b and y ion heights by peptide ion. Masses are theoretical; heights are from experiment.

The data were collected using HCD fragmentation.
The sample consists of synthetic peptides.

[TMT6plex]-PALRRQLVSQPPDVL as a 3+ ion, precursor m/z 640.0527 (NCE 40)
[132.102, 39%] "y1"
[231.170, 20%] "y2"
[334.226, 2%] "b4 2+"
[398.260, 7%] "b2"
[412.277, 9%] "b5 2+"
[443.250, 11%] "y4"
[476.306, 6%] "b6 2+"
[511.344, 6%] "b3"
[532.848, 8%] "b7 2+"
[540.303, 36%] "y5"
[582.382, 10%] "b8 2+"
[625.898, 65%] "b9 2+"
[689.928, 100%] "b10 2+"
[738.454, 4%] "b11 2+"
[786.980, 4%] "b12 2+"
[844.494, 84%] "b13 2+"

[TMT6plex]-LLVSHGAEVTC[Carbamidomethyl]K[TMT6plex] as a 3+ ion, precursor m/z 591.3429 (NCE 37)
[268.657, 2%] "y2 2+"
[319.181, 3%] "y3 2+"
[343.254, 13%] "b1"
[390.252, 40%] "b5 2+"
[418.763, 100%] "b6 2+"
[454.282, 50%] "b7 2+"
[456.338, 23%] "b2"
[518.803, 56%] "b8 2+"
[536.306, 44%] "y2"
[555.407, 35%] "b3"
[565.795, 3%] "y8 2+"
[568.337, 7%] "b9 2+"
[637.354, 79%] "y3"
[642.439, 75%] "b4"
[736.422, 32%] "y4"
[779.498, 5%] "b5"
[836.519, 3%] "b6"
[865.465, 20%] "y5"
[907.556, 2%] "b7"
[936.502, 13%] "y6"
[993.524, 24%] "y7"
[1036.599, 3%] "b8"

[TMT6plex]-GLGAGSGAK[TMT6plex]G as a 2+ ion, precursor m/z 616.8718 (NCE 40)
[287.192, 100%] "b1"
[400.276, 53%] "b2"
[433.297, 54%] "y2"
[457.297, 55%] "b3"
[504.334, 21%] "y3"
[528.334, 54%] "b4"
[561.356, 41%] "y4"
[579.356, 23%] "b9 2+"
[648.388, 35%] "y5"
[672.388, 31%] "b6"
[705.409, 67%] "y6"
[729.409, 37%] "b7"
[776.446, 30%] "y7"
[800.446, 42%] "b8"
[833.468, 69%] "y8"
[946.552, 29%] "y9"

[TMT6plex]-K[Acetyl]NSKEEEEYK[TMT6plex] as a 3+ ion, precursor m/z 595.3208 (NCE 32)
[270.173, 5%] "y2 2+"
[365.226, 25%] "b4 2+"
[376.276, 73%] "y1"
[400.276, 1%] "b1"
[429.748, 31%] "b5 2+"
[494.269, 27%] "b6 2+"
[514.319, 4%] "b2"
[539.339, 100%] "y2"
[558.790, 20%] "b7 2+"
[601.351, 3%] "b3"
[623.312, 13%] "b8 2+"
[668.382, 68%] "y3"
[704.843, 3%] "b9 2+"
[729.446, 9%] "b4"
[797.424, 61%] "y4"
[858.488, 6%] "b5"
[926.467, 25%] "y5"
[987.531, 5%] "b6"
[1055.509, 12%] "y6"

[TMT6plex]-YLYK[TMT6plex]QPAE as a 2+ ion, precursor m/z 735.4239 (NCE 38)
[219.098, 8%] "y2"
[316.150, 16%] "y3"
[393.234, 53%] "b1"
[506.318, 34%] "b2"
[513.823, 49%] "b4 2+"
[577.852, 100%] "b5 2+"
[626.379, 7%] "b6 2+"
[661.897, 26%] "b7 2+"
[669.381, 24%] "b3"
[801.467, 16%] "y5"
[964.530, 18%] "y6"
[1026.639, 5%] "b4"
[1077.614, 15%] "y7"
[1154.697, 7%] "b5"

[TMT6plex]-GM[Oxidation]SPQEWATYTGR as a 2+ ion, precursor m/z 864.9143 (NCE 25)
[175.119, 33%] "y1"
[232.140, 17%] "y2"
[287.192, 25%] "b1"
[333.188, 17%] "y3"
[434.227, 33%] "b2"
[496.251, 25%] "y4"
[521.259, 75%] "b3"
[597.299, 25%] "y5"
[668.336, 25%] "y6"
[746.370, 17%] "b5"
[854.416, 92%] "y7"
[875.413, 67%] "b6"
[983.458, 17%] "y8"
[1061.492, 25%] "b7"
[1132.529, 25%] "b8"
[1208.569, 100%] "y10"
[1233.577, 25%] "b9"
[1295.601, 33%] "y11"

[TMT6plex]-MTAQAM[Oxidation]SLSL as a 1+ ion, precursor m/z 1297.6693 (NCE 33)
[219.134, 2%] "y2"
[361.211, 31%] "b1"
[462.258, 35%] "b2"
[533.295, 49%] "b3"
[661.354, 100%] "b4"
[732.391, 82%] "b5"
[879.427, 19%] "b6"
[966.459, 21%] "b7"
[1079.543, 14%] "b8"
[1166.575, 8%] "b9"